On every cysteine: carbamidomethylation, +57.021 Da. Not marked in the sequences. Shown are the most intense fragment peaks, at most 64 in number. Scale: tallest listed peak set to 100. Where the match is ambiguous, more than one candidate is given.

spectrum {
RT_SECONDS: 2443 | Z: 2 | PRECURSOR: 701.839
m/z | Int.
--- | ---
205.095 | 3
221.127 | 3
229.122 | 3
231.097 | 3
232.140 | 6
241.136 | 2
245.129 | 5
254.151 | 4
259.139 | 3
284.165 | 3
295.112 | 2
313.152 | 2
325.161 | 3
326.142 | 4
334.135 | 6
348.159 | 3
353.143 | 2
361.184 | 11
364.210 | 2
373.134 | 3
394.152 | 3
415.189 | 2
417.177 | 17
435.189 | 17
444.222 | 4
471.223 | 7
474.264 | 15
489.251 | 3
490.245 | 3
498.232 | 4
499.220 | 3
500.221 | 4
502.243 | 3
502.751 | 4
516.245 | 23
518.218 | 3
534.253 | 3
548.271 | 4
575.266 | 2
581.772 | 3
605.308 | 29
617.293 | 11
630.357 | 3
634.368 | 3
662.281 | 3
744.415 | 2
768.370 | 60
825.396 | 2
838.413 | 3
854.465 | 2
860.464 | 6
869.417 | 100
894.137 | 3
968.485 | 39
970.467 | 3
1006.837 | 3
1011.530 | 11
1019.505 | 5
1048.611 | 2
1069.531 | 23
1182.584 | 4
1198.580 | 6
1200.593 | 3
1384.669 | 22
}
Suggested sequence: GFETVTYMLEGR 99%
Modifications: none | Calculated mass: 1401.6599 Da | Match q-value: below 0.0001 | Protein match: Pirin-like protein CC_0481 (CC_0481, P58112) | Protein positions: 63-74
Peak labels: 205.10 b2 | 231.10 int. ET | 232.14 y2 | 245.13 int. ML | 295.11 int. YM | 334.14 b3 | 361.18 y3 | 417.18 b4-18 | 435.19 b4 | 474.26 y4 | 516.25 b5-18 | 534.25 b5 | 605.31 y5 | 617.29 b6-18 | 768.37 y6 | 869.42 y7 | 968.49 y8 | 1069.53 y9 | 1198.58 y10

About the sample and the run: The material is from Caulobacter vibrioides NA1000. Peptides were produced with trypsin as the protease. MS/MS acquired on timsTOF Pro.